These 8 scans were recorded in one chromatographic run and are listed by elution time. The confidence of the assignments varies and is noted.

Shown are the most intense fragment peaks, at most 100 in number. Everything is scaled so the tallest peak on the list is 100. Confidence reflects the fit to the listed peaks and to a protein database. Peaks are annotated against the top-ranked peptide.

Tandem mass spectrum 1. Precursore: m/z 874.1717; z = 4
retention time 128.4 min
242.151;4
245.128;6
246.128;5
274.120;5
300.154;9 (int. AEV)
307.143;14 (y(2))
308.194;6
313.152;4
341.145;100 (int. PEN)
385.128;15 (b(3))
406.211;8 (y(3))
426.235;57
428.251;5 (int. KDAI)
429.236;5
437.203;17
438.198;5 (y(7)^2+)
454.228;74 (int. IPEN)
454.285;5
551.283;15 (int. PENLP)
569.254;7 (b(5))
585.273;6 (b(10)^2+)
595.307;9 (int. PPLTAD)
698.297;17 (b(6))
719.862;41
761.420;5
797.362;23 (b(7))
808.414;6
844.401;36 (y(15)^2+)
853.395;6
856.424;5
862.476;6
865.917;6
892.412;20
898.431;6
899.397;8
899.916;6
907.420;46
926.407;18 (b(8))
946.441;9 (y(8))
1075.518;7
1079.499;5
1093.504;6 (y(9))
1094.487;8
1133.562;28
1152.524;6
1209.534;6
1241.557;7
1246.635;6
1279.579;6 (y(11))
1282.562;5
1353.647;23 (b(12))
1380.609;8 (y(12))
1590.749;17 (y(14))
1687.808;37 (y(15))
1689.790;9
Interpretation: SHC[Carbamidomethyl]IAEVEKDAIPENLPPLTADFAED[Dehydrated]KDVC[Carbamidomethyl]K
Chance of being right: 35%
Lower-ranked matches: SHC[Carbamidomethyl]IAEVEKDAIPENLPPLTADFAEDKD[Dehydrated]VC[Carbamidomethyl]K, probability 35%; SHC[Carbamidomethyl]IAEVEKDAIPENLPPLTADFAE[Dehydrated]DKDVC[Carbamidomethyl]K, probability 20%; none of these, probability 10%

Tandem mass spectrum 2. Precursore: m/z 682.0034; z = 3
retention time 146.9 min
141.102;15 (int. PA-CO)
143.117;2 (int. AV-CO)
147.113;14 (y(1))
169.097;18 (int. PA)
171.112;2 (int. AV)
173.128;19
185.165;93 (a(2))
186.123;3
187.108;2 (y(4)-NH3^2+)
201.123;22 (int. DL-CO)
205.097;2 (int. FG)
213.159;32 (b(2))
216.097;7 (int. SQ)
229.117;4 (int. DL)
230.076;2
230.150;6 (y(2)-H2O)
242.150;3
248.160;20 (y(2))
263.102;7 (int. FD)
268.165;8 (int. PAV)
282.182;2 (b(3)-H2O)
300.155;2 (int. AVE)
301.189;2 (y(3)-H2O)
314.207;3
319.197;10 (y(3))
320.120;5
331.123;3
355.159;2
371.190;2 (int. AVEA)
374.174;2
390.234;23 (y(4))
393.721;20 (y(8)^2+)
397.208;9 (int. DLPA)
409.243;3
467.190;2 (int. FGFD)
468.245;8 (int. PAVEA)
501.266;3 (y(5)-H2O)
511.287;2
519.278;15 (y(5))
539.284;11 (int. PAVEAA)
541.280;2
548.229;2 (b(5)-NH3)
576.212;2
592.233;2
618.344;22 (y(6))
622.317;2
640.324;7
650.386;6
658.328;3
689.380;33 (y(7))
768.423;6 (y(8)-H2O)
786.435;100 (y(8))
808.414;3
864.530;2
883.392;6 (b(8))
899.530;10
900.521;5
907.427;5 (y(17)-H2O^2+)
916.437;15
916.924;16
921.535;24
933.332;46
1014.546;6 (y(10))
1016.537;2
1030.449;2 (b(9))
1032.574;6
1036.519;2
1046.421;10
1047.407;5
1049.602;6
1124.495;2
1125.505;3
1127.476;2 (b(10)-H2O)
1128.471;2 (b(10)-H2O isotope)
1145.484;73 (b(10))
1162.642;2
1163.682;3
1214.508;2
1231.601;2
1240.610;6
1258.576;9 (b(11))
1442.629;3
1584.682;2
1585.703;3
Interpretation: LVSQDNFGFDLPAVEAATK, carrying a sodium ion in place of a proton (+21.982 Da) at an undetermined site
Chance of being right: 90%

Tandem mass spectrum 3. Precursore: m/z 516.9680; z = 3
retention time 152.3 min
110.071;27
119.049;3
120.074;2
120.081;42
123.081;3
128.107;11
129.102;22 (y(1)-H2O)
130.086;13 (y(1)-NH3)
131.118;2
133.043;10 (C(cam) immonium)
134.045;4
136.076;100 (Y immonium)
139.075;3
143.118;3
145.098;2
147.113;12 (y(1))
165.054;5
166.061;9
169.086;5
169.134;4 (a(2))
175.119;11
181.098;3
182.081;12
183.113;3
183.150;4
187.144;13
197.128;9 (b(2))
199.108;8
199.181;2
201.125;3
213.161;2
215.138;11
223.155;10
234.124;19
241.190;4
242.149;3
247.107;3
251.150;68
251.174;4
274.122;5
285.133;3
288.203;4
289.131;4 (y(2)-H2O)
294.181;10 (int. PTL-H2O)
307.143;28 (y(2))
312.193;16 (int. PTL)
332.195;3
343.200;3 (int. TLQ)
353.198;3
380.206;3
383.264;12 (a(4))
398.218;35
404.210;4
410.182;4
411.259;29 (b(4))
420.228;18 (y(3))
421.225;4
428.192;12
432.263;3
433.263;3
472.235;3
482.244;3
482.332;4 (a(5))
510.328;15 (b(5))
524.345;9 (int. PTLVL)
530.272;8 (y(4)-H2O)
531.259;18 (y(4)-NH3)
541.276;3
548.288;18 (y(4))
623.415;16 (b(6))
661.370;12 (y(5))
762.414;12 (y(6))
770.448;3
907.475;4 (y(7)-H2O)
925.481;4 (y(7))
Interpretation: VPTLVLYTLQIC[Carbamidomethyl]K at M+1
Chance of being right: 99%
Intensity explained: 50%
Bonds covered: 10 of 12

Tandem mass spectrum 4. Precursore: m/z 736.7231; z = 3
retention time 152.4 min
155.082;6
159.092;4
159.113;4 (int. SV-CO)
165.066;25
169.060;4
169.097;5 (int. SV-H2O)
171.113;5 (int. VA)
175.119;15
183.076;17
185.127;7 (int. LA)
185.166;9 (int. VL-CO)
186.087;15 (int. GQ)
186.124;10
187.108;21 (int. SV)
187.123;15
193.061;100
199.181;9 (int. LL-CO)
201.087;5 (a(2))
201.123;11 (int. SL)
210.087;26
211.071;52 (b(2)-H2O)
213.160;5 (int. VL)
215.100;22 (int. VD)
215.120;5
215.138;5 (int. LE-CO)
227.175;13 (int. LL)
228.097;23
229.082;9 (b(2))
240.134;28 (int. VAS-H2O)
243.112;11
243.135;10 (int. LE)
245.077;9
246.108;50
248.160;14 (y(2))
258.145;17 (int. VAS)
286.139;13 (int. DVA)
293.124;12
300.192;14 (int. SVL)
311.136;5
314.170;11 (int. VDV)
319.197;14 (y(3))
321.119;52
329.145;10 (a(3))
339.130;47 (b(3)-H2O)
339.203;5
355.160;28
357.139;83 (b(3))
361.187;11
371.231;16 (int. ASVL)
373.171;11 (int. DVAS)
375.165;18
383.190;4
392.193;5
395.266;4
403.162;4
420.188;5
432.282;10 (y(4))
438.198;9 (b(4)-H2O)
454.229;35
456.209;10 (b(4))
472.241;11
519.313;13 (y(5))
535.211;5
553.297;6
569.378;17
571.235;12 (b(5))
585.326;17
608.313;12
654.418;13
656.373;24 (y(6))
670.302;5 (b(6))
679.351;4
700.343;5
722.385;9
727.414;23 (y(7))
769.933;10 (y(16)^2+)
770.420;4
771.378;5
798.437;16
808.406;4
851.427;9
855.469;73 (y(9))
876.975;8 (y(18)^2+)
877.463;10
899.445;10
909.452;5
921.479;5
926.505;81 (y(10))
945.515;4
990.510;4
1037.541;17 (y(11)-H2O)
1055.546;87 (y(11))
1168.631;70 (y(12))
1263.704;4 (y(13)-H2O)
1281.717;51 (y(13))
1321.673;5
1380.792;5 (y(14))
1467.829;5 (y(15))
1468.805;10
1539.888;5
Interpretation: [Acetyl]-EGQVDVASVLLEAGAAHSLATK
Chance of being right: 85%
Lower-ranked matches: none of these, probability 15%
Precursor mass error: +1.9 ppm
Intensity explained: 59%
Bonds covered: 18 of 21

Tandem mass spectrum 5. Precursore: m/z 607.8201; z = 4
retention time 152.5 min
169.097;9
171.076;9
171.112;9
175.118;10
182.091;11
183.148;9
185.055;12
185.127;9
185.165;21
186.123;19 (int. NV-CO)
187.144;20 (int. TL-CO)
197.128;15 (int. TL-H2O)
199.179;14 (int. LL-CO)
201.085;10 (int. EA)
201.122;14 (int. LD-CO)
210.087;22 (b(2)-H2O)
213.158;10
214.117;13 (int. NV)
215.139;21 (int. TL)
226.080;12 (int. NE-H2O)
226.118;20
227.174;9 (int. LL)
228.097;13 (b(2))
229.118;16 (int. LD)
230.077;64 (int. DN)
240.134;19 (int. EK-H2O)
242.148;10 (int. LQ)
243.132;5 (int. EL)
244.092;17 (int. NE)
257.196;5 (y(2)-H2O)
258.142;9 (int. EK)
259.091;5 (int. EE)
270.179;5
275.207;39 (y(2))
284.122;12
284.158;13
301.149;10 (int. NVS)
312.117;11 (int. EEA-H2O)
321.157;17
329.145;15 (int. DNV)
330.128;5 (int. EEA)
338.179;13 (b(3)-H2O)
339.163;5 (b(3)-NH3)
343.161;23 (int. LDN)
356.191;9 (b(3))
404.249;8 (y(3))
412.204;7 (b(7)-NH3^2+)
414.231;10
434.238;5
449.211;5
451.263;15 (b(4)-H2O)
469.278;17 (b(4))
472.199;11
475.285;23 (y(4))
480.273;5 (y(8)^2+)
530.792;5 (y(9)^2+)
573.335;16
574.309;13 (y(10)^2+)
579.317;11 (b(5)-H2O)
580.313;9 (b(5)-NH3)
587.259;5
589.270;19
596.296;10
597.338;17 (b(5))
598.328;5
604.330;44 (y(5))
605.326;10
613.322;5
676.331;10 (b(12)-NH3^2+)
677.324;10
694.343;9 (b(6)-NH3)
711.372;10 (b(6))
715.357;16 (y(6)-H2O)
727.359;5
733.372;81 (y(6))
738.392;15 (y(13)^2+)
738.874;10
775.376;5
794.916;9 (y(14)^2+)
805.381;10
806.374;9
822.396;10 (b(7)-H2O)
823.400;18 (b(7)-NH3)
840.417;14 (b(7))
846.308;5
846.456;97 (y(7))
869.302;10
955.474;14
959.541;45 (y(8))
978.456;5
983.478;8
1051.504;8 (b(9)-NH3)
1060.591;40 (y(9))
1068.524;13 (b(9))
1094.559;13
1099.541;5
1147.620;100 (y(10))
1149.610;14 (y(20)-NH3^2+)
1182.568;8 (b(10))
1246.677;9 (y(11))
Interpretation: [Acetyl]-ANKLQNELDNVSTLLEEAEKK
Chance of being right: 75%
Lower-ranked matches: none of these, probability 25%

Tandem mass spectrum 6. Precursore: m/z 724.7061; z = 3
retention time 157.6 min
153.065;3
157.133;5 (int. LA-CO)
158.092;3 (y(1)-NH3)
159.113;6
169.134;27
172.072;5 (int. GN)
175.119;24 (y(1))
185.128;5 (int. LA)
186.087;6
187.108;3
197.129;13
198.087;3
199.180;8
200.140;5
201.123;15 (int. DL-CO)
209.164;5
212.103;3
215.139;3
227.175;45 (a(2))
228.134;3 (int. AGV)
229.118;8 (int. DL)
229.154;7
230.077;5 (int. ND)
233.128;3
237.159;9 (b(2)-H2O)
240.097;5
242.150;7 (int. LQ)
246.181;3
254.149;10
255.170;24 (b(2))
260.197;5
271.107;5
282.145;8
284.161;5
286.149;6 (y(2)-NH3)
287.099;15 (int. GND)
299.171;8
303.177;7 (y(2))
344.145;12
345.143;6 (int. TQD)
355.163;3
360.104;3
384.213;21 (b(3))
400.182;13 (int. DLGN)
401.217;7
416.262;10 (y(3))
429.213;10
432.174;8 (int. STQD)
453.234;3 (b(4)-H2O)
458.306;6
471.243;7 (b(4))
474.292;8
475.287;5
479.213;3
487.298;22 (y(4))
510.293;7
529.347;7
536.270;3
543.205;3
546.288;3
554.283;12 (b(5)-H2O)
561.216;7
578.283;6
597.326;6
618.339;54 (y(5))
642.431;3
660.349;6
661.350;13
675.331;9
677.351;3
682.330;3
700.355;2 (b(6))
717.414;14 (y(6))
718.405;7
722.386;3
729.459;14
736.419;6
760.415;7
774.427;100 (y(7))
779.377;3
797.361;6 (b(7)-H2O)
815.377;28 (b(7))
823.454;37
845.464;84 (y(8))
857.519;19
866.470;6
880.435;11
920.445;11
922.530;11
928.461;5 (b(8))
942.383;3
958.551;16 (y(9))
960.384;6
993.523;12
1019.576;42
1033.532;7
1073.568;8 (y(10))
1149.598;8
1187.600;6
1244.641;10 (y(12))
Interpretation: [Acetyl]-VIESTQDLGNDLAGVMALQR
Chance of being right: 85%
Lower-ranked matches: none of these, probability 15%
Precursor mass error: +3.3 ppm
Intensity explained: 55%
Bonds covered: 16 of 19

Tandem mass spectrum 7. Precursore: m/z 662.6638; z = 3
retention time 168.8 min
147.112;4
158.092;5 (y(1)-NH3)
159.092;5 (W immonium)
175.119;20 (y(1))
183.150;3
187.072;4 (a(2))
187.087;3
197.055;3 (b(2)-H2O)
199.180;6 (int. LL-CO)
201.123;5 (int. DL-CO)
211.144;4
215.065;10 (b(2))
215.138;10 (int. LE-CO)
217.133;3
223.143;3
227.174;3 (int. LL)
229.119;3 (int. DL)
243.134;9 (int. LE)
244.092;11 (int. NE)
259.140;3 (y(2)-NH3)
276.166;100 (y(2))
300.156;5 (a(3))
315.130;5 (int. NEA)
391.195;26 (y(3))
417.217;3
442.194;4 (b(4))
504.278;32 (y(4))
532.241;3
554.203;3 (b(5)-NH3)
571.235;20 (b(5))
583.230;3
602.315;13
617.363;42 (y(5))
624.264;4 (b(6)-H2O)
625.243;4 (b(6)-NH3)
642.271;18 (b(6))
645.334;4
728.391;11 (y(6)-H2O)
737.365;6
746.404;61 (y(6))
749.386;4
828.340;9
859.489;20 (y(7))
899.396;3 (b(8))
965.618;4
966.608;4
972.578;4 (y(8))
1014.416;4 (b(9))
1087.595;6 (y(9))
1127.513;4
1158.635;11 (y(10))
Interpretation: [Acetyl]-DGLNEAWADLLELIDTR
Chance of being right: 80%
Lower-ranked matches: none of these, probability 20%

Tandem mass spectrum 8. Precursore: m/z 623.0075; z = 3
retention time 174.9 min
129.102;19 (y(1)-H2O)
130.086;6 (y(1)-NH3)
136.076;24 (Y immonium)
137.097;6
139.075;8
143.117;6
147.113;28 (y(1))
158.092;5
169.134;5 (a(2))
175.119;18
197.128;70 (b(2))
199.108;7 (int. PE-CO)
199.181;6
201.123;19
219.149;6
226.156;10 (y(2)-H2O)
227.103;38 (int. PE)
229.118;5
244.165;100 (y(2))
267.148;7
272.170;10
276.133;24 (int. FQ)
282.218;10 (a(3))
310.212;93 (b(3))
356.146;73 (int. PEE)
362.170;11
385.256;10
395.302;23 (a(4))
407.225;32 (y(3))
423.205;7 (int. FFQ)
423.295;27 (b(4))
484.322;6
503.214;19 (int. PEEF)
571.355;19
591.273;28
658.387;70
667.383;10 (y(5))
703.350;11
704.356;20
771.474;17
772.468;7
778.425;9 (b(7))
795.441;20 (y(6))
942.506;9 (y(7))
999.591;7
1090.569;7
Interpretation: [Delta:H(2)C(2)]-LGLIPEEFFQFLYPK
Chance of being right: 90%
Precursor mass error: +2.1 ppm
Intensity explained: 68%
Bonds covered: 10 of 14

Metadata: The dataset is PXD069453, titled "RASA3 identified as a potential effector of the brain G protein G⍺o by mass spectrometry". The sample was sourced from Mus musculus. Conditions of this sample: material: whole brain lysate immunoprecipitate; treatment: anti-Gαo IP, GTPγS; dose: 100 µM nucleotide; extract: gel plug in-gel tryptic digest. Proteins were subjected to digestion with trypsin. Instrument = Q Exactive Plus.